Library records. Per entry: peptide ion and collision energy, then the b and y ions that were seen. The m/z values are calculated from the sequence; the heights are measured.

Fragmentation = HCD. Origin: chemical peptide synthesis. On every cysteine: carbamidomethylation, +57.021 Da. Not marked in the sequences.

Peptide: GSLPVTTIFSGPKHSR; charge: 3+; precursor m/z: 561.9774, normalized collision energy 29
(713.894, 1000) [y13²⁺] (615.833, 890) [y11²⁺] (665.367, 260) [y12²⁺] (915.480, 180) [y8] (565.309, 140) [y10²⁺]
(768.411, 100) [y7] (514.785, 70) [y9²⁺] (681.379, 70) [y6] (399.210, 60) [y3] (458.243, 60) [y8²⁺]
(1230.659, 50) [y11] (1028.564, 40) [y9] (624.358, 30) [y5] (1129.611, 30) [y10] (175.119, 20) [y1]
(262.151, 20) [y2] (384.709, 20) [y7²⁺] (656.361, 20) [b7] (770.436, 20) [y14²⁺] (258.145, 10) [b3]
(355.198, 10) [b4]

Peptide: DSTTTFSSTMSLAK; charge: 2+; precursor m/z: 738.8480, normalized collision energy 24
(971.487, 1000) [y9] (824.418, 850) [y8] (1072.534, 690) [y10] (1173.582, 300) [y11] (737.386, 280) [y7]
(418.266, 120) [y4] (218.150, 110) [y2] (650.354, 110) [y6] (147.113, 90) [y1] (331.234, 40) [y3]
(405.162, 40) [b4] (549.307, 40) [y5] (637.818, 40) [y12²⁺] (506.209, 30) [b5] (587.295, 30) [y11²⁺]
(653.278, 30) [b6]

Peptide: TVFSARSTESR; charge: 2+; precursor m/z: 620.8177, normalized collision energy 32
(262.151, 1000) [y2] (979.484, 630) [b9] (201.123, 270) [b2] (175.119, 180) [y1] (579.273, 110) [y5]
(1066.516, 80) [b10] (520.760, 70) [y9²⁺] (662.362, 60) [b6] (348.192, 30) [b3] (570.294, 30) [y10²⁺]
(850.442, 30) [b8] (391.194, 20) [y3] (403.709, 20) [y7²⁺] (435.224, 20) [b4] (447.225, 20) [y8²⁺]
(735.374, 20) [y6] (1040.512, 20) [y9] (490.246, 10) [b9²⁺] (492.241, 10) [y4]

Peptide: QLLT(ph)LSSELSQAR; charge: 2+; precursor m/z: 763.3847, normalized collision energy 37
(877.437, 1000) [y8] (790.405, 340) [y7] (990.521, 260) [y9] (574.331, 190) [y5] (242.150, 180) [b2]
(461.247, 150) [y4] (175.119, 140) [y1] (703.373, 110) [y6] (355.234, 100) [b3] (246.156, 40) [y2]
(374.215, 30) [y3]

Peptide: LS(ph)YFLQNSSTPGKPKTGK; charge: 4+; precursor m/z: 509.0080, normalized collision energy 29
(406.753, 1000) [y8²⁺] (601.330, 690) [y12²⁺] (812.499, 560) [y8] (544.309, 440) [y11²⁺] (591.221, 400) [b4]
(530.330, 310) [y5] (457.277, 280) [y9²⁺] (500.793, 270) [y10²⁺] (715.446, 100) [y7] (665.360, 90) [y13²⁺]
(305.182, 80) [y3] (444.153, 50) [b3] (913.547, 50) [y9] (147.113, 40) [y1] (204.134, 40) [y2]
(271.504, 40) [y8³⁺] (281.090, 40) [b2] (704.305, 40) [b5] (721.902, 40) [y14²⁺] (358.227, 30) [y7²⁺]
(658.425, 30) [y6] (1000.579, 30) [y10] (265.668, 20) [y5²⁺] (401.223, 20) [y12³⁺] (443.909, 20) [y13³⁺]
(329.716, 10) [y6²⁺]

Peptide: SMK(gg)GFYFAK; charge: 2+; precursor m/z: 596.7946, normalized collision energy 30
(732.372, 1000) [y6] (974.509, 520) [y7] (487.758, 420) [y7²⁺] (461.218, 370) [b3] (147.113, 230) [y1]
(218.150, 180) [y2] (553.279, 170) [y8²⁺] (528.282, 160) [y4] (365.218, 150) [y3] (675.350, 140) [y5]
(828.371, 130) [b6] (219.080, 90) [b2]

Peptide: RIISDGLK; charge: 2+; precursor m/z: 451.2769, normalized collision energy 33
(642.357, 1000) [b6] (585.336, 730) [b5] (147.113, 710) [y1] (755.441, 490) [b7] (317.218, 410) [y3]
(260.197, 70) [y2] (383.277, 70) [b3] (519.277, 70) [y5] (270.192, 50) [b2] (470.309, 50) [b4]
(632.361, 30) [y6]

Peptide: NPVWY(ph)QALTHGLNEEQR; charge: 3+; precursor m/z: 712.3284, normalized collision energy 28
(912.907, 1000) [y14²⁺] (819.867, 370) [y13²⁺] (962.441, 230) [y15²⁺] (311.171, 210) [b3] (845.411, 150) [y7]
(491.739, 120) [y8²⁺] (212.103, 110) [b2] (634.323, 100) [y11²⁺] (698.352, 100) [y12²⁺] (1083.518, 100) [y9]
(982.470, 90) [y8] (303.178, 70) [y2] (542.263, 70) [y9²⁺] (675.306, 70) [y5] (598.805, 50) [y10²⁺]
(1196.602, 40) [y10] (175.119, 30) [y1] (497.251, 30) [b4] (788.390, 30) [y6] (561.263, 20) [y4]
(432.220, 10) [y3]

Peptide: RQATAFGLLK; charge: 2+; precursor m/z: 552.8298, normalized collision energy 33
(845.463, 1000) [b8] (732.379, 850) [b7] (147.113, 500) [y1] (958.547, 410) [b9] (260.197, 390) [y2]
(528.289, 140) [b5] (366.693, 80) [b7²⁺] (675.357, 80) [b6] (430.302, 50) [y4] (373.281, 40) [y3]
(577.371, 30) [y5] (948.551, 30) [y9] (338.182, 20) [b6²⁺] (423.235, 20) [b8²⁺] (457.252, 20) [b4]